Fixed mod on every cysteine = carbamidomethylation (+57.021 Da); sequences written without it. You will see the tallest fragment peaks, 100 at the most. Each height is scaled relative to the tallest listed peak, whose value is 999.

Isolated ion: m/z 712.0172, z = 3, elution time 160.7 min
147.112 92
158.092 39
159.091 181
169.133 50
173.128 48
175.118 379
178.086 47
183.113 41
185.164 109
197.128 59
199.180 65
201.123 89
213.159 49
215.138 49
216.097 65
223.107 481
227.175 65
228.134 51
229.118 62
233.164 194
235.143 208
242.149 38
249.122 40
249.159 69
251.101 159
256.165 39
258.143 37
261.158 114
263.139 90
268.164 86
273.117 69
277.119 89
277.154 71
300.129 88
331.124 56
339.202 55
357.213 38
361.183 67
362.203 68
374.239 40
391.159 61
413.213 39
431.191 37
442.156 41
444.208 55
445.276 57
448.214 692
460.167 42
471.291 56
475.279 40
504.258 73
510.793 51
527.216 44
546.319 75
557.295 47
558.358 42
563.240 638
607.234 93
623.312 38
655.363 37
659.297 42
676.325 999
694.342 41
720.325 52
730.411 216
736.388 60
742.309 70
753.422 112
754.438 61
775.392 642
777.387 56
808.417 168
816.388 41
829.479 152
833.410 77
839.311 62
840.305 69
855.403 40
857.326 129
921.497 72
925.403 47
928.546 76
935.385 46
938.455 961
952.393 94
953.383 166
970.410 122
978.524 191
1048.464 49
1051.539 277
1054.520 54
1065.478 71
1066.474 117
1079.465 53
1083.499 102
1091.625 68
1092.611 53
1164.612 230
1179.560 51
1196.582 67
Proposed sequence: SYFENTDILIYVIDSADR
Confidence: 99%
Not ruled out: nothing close
Elemental formula: C96H144N22O33 | Monoisotopic mass: 2133.0266 Da | Precursor mass error: +1.5 ppm | Matched intensity: 68% | Backbone bonds with an ion: 13 of 17 | Taxon: Mus musculus | Observed mass: 2133.030 Da
Fragment ions:
175.118 y1
361.183 y3
448.214 y4
563.240 y5
676.325 y6
775.392 y7
938.455 y8
1051.539 y9
1164.612 y10
251.101 b2
527.216 b4
742.309 b6
857.326 b7
970.410 b8
1083.499 b9
1196.582 b10
158.092 y1-17
273.117 y2-17
431.191 y4-17
216.097 y4-17^2
659.297 y6-17
839.311 b7-18
840.305 b7-17
952.393 b8-18
953.383 b8-17
1065.478 b9-18
1066.474 b9-17
1179.560 b10-17
223.107 a2
185.164 int. VI-28
199.180 int. IL-28
201.123 int. DI-28
213.159 int. VI
227.175 int. IL
229.118 int. DI
235.143 int. YV-28
249.122 int. FE-28
249.159 int. IY-28
263.139 int. YV
277.119 int. FE
277.154 int. IY
331.124 int. NTD
391.159 int. FEN
444.208 int. NTDI
460.167 int. ENTD

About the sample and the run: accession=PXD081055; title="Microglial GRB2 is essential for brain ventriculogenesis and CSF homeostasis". The material is from Mus musculus. Sample conditions: material: whole brain; genotype: wild type (Grb2 fl/fl control). Proteolysis was carried out with trypsin. Peptides were fragmented with HCD and the spectra were recorded on Q Exactive Plus.